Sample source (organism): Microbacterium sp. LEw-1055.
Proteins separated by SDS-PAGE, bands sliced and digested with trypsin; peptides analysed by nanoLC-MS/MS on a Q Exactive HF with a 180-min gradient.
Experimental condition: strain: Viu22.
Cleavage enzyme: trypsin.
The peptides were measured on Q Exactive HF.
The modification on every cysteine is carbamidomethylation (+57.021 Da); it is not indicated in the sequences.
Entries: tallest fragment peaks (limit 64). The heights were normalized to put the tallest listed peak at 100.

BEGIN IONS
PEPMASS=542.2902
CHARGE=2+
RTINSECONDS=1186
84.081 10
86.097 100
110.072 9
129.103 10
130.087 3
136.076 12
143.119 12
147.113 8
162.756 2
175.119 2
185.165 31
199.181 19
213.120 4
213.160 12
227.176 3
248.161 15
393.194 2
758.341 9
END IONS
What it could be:
* IVINNHMSR, 65%
* IVINNHM[+15.9949]AR, 25%
The fragments do not clearly separate these candidates.
Neutral mass: 1082.566 Da
Peak labels (first sequence): 86.097: imm L/I; 110.072: imm H; 175.119: y1; 185.165: a2; 213.160: b2; 393.194: y3; 758.341: y6